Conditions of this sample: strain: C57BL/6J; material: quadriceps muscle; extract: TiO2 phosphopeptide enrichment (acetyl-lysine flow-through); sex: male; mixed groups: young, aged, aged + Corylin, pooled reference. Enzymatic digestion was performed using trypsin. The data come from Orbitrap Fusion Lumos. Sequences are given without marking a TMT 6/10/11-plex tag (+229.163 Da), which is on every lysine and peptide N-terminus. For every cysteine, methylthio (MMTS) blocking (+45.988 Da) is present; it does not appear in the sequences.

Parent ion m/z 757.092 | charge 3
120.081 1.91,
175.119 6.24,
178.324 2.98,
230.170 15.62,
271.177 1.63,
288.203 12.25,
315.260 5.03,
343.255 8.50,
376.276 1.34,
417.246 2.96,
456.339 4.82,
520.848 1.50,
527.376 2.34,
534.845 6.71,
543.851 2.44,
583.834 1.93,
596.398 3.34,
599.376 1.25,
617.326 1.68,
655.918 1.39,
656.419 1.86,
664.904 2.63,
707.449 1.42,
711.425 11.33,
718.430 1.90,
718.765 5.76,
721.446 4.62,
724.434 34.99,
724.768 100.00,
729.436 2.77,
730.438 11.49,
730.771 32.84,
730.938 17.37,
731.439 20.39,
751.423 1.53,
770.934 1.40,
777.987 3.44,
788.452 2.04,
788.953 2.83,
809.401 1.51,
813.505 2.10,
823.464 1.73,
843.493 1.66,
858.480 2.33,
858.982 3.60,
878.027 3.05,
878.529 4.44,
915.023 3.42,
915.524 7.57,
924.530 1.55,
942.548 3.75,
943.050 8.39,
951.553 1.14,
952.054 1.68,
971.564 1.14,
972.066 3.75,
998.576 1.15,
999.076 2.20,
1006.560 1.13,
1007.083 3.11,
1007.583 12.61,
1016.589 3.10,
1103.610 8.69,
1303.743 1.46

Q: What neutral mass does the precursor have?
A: The expression (m/z − 1.00728) × 3 evaluates to 2268.254 Da.

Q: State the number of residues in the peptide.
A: 15 residues in total.

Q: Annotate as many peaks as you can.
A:
mz,ion
175.12,y1
288.20,y2
417.25,y3
617.33,y5
843.49,y7
1006.56,y8
1103.61,y9
730.94,y10^2
788.45,y11^2
343.26,b1
456.34,b2
527.38,b3
809.40,b5
583.83,b6^2
271.18,y2-17
858.48,y13-98^2
915.02,y14-98^2
596.40,b4-98
711.43,b5-98
534.85,b6-98^2
664.90,b8-98^2
721.45,b9-98^2
777.99,b10-98^2
813.51,b11-98^2
878.03,b12-98^2
942.55,b13-98^2
315.26,a1
724.43,precursor-98^3
751.42,precursor-17^3
230.17,whole tag
731.44,y10^2 13C
788.95,y11^2 13C
858.98,y13-98^2 13C
878.53,b12-98^2 13C
943.05,b13-98^2 13C

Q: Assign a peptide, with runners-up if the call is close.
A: ILAS[+79.9663]DKPYILAEELR
Match confidence: confident, 99%

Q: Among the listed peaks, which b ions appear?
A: b1, b2, b3, b5 and b6.

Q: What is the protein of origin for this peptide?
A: Alpha-actinin-2 (Actn2, Q9JI91), residues 837 to 851.